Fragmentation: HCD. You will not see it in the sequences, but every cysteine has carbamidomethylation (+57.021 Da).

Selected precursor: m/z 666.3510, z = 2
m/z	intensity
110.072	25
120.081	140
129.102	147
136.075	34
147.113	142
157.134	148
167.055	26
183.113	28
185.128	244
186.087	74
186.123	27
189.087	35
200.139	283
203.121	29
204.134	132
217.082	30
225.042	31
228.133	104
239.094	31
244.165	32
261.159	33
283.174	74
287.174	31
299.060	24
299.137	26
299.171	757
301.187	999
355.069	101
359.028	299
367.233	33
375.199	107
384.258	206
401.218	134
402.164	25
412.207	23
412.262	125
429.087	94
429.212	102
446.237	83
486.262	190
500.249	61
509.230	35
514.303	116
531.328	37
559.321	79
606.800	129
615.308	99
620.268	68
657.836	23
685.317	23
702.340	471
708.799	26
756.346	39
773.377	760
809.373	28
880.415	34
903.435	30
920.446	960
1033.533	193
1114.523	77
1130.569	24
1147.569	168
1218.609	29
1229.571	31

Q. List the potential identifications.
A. LANLFASEGQPGK
Conf.: 99%

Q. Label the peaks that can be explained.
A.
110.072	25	unknown
120.081	140	imm. F
129.102	147	y_1-H2O+
136.075	34	unknown
147.113	142	y_1+
157.134	148	a_2+
167.055	26	unknown
183.113	28	unknown
185.128	244	b_2+
186.087	74	int(AN)
186.123	27	y_2-H2O+
189.087	35	int(SE-CO)
200.139	283	int(NL-CO)
203.121	29	unknown
204.134	132	y_2+
217.082	30	int(SE)
225.042	31	unknown
228.133	104	int(NL)
239.094	31	unknown
244.165	32	unknown
261.159	33	int(LF)
283.174	74	y_3-H2O+
287.174	31	unknown
299.060	24	unknown
299.137	26	unknown
299.171	757	b_3+
301.187	999	y_3+
355.069	101	unknown
359.028	299	unknown
367.233	33	unknown
375.199	107	int(NLF)
384.258	206	unknown
401.218	134	unknown
402.164	25	int(SEGQ)
412.207	23	unknown
412.262	125	unknown
429.087	94	unknown
429.212	102	unknown
446.237	83	int(ANLF)
486.262	190	y_5+
500.249	61	unknown
509.230	35	unknown
514.303	116	unknown
531.328	37	a_5+
559.321	79	b_5+
606.800	129	unknown
615.308	99	y_6+
620.268	68	unknown
657.836	23	precursor-NH3++
685.317	23	y_7-NH3+
702.340	471	y_7+
708.799	26	unknown
756.346	39	y_8-NH3+
773.377	760	y_8+
809.373	28	unknown
880.415	34	unknown
903.435	30	unknown
920.446	960	y_9+
1033.533	193	y_10+
1114.523	77	unknown
1130.569	24	unknown
1147.569	168	y_11+
1218.609	29	y_12+
1229.571	31	unknown

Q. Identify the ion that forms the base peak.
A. The ion observed at m/z 301.187 is y_3+. It represents the last 3 residues (PGK), charge 1+.

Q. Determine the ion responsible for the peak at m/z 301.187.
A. m/z 301.187 corresponds to y_3+, i.e. the last 3 residues (PGK), charge 1+.

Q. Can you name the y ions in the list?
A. y1, y2, y3, y5, y6, y7, y8, y9, y10, y11 and y12.